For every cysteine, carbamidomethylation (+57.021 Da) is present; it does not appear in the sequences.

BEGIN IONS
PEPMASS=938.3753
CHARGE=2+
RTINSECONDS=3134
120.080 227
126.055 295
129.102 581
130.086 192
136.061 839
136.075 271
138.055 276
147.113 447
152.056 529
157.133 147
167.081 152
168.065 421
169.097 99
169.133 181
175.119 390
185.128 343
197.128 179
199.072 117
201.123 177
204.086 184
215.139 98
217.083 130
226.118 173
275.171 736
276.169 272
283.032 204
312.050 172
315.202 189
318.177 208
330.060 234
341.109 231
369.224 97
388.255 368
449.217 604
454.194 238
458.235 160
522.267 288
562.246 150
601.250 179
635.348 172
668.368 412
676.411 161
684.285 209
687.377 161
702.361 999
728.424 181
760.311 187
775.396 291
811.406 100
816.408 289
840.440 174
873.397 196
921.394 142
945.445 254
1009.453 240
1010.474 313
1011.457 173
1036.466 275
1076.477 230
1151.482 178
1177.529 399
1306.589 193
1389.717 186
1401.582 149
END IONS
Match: S[Phospho]DSSLETMENPGVMGNK (moderate, 65%); alternatively SDSS[Phospho]LETMENPGVMGNK (very weak, 20%); alternatively SDS[Phospho]SLETMENPGVMGNK (very weak, 10%)
Positional isomers that this scan does not fully resolve.
Species: Mus musculus; Observed mass: 1874.736 Da
What each peak is, taking the likeliest candidate: y1-H2O at 129.102, y1-NH3 at 130.086, y1 at 147.113, b2 at 283.032, y3 at 318.177, y4 at 449.217, b6-H3PO4 at 601.250, y7 at 702.361, y8 at 816.408, y9 at 945.445, y10 at 1076.477, y11 at 1177.529, y12 at 1306.589

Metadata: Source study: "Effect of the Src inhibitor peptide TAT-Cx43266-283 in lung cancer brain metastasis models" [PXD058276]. The sample comes from Mus musculus. The study tests whether the Src inhibitor peptide TAT-Cx43266-283 acts against lung cancer brain metastasis, using cancer stem cells from the murine LLC lung cancer line in vitro and as intracranial implants in immunocompetent mice. Phosphoproteomics of cells or brain tumour tissue was used to find signalling pathways changed by the peptide. The sample: extract: phosphopeptides (titanium dioxide enrichment). Digestion: trypsin. MS/MS acquired on Q Exactive.